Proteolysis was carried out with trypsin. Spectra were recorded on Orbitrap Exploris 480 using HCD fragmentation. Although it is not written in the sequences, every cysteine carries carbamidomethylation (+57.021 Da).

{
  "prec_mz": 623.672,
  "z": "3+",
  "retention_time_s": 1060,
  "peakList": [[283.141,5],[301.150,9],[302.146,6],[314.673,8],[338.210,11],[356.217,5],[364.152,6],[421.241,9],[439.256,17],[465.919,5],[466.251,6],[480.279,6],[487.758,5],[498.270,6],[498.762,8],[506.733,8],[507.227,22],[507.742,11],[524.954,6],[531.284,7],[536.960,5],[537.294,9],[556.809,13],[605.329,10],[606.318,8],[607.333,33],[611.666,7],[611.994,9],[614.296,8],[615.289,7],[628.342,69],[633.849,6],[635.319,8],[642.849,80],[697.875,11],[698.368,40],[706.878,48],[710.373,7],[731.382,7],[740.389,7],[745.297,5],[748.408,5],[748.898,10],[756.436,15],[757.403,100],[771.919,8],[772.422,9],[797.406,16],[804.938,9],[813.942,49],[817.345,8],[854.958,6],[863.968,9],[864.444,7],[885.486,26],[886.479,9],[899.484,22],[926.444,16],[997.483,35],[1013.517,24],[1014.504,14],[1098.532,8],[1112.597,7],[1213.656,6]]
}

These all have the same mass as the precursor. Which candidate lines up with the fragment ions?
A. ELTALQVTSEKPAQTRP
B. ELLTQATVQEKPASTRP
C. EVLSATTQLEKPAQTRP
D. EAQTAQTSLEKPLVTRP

B, that is, ELLTQATVQEKPASTRP. Compare the matched b and y ions: 4 for A, 15 for B, 1 for C and 1 for D.

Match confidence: secure
Peak labels:
531.28,y5
628.34,y6
314.67,y6^2+
756.44,y7
885.49,y8
1112.60,y10
556.81,y10^2+
1213.66,y11
607.33,y11^2+
642.85,y12^2+
706.88,y13^2+
813.94,y15^2+
356.22,b3
757.40,b7
748.90,b14^2+
498.27,y9-H2O^2+
498.76,y9-NH3^2+
633.85,y12-H2O^2+
697.88,y13-H2O^2+
698.37,y13-NH3^2+
748.41,y14-H2O^2+
804.94,y15-H2O^2+
338.21,b3-H2O
439.26,b4-H2O
740.39,b7-NH3
283.14,TQA-H2O internal
301.15,TQA internal